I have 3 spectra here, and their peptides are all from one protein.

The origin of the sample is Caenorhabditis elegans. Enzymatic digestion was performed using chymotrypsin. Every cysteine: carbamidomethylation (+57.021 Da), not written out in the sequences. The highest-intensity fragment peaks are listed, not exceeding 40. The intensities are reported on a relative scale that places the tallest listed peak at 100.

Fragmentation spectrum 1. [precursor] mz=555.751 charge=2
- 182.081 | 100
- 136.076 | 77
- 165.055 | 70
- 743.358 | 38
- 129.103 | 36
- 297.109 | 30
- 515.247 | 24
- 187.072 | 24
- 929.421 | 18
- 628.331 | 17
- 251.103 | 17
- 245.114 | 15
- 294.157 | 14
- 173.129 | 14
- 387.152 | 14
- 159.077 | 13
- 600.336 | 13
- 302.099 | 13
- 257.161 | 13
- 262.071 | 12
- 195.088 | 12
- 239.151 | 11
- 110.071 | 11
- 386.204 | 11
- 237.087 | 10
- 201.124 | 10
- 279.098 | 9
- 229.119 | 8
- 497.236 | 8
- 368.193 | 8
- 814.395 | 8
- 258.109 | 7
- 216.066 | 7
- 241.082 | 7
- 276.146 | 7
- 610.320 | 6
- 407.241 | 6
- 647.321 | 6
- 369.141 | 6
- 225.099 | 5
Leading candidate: KQEEIDADY - 0.99
Marked peaks: y1+ at 182.081 | imm Y at 136.076 | b6+ at 743.358 | y2+ at 297.109 | b4+ at 515.247 | internal DA at 187.072 | b8+ at 929.421 | b5+ at 628.331 | internal QEE at 387.152 | internal DA-CO at 159.077 | a5+ at 600.336 | internal DAD at 302.099 | b2+ at 257.161 | b2-H2O+ at 239.151 | b3+ at 386.204 | internal ID-CO at 201.124 | y2-H2O+ at 279.098 | internal ID at 229.119 | b4-H2O+ at 497.236 | b3-H2O+ at 368.193 | b7+ at 814.395 | internal QE at 258.109 | b5-H2O+ at 610.320 | internal QEE-H2O at 369.141

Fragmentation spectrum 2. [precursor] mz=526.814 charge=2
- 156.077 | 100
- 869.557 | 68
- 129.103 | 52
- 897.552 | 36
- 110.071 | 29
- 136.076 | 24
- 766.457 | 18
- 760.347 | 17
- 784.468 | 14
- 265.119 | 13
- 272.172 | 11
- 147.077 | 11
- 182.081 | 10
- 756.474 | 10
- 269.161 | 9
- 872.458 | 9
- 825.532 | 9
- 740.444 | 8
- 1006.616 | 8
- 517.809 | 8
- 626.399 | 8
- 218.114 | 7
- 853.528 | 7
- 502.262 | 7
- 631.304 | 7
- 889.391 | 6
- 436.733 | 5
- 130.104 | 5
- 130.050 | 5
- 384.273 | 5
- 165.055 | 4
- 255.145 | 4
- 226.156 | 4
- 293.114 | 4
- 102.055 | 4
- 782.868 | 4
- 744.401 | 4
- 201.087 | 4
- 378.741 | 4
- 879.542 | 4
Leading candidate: VKRIEGTLH - 0.99
Marked peaks: y1+ at 156.077 | a8+ at 869.557 | b8+ at 897.552 | imm H at 110.071 | b7-H2O+ at 766.457 | b7+ at 784.468 | a7+ at 756.474 | y2+ at 269.161 | precursor-H2O++ at 517.809 | b5+ at 626.399 | b3+ at 384.273 | imm E at 102.055 | b8-H2O+ at 879.542

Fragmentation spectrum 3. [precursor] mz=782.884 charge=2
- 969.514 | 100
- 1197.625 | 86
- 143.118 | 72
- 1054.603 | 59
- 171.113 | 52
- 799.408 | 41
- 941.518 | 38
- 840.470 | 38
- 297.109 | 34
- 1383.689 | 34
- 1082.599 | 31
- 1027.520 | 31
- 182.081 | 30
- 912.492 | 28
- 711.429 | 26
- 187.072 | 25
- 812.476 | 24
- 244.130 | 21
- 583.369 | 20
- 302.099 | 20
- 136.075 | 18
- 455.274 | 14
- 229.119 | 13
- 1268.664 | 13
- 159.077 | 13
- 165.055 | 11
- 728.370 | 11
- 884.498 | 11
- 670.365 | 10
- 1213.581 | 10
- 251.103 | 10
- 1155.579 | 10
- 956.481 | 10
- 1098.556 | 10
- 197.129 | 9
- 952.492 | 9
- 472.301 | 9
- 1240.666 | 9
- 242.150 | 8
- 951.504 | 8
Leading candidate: GLAGRKQEEIDADY - 0.99
Marked peaks: b9+ at 969.514 | b11+ at 1197.625 | a2+ at 143.118 | a10+ at 1054.603 | b2+ at 171.113 | a9+ at 941.518 | b8+ at 840.470 | y2+ at 297.109 | b13+ at 1383.689 | b10+ at 1082.599 | y1+ at 182.081 | b7+ at 711.429 | internal DA at 187.072 | a8+ at 812.476 | b6+ at 583.369 | internal DAD at 302.099 | imm Y at 136.075 | b5+ at 455.274 | internal ID at 229.119 | b12+ at 1268.664 | internal DA-CO at 159.077 | b9-NH3+ at 952.492 | a12+ at 1240.666 | b3+ at 242.150 | b9-H2O+ at 951.504

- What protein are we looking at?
  DUF1014-domain-containing protein (CELE_Y41D4B.11, Q95Y11).

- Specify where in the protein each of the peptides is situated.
  VKRIEGTLH (99-107), GLAGRKQEEIDADY (120-133), KQEEIDADY (125-133).

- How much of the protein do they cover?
  Of 349 residues, they cover 23 (7%).